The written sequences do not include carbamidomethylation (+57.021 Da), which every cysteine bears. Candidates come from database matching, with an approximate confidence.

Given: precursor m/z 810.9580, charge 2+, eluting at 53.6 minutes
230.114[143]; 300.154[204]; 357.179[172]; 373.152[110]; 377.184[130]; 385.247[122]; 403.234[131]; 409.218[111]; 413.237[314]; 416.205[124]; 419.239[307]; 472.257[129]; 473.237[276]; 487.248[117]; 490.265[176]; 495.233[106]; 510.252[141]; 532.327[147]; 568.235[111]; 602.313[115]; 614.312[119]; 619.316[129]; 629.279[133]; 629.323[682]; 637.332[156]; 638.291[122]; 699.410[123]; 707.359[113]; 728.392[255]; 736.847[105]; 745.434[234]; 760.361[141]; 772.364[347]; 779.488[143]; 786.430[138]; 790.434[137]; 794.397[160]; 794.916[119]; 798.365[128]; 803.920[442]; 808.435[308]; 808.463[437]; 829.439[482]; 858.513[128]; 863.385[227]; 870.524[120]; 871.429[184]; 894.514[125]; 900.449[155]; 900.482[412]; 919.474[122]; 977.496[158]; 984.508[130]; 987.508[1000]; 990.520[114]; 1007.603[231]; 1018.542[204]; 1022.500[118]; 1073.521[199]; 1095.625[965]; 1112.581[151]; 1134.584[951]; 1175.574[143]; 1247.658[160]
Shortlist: {"DLQGTVLDGHALILR": "probable, 90%"}
Mass error: +1.2 ppm
Backbone bonds with an ion: 4 of 14
Neutral mass: 1619.901 Da
Residues the ladder does not order: D1-Q3, G4-V6, G9-R15
Identified fragments:
779.488	y7+
894.514	y8+
1007.603	y9+
357.179	b3+
614.312	b6+
510.252	b10-NH3++
602.313	b12-NH3++

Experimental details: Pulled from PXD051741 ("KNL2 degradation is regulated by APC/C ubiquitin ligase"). Origin (species): Arabidopsis thaliana. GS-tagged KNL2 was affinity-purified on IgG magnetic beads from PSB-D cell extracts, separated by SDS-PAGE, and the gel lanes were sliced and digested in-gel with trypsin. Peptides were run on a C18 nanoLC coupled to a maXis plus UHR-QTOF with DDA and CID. Experimental condition: extract: IgG bead affinity purification, in-gel tryptic digest. Cleaved with trypsin. Data were collected on maXis.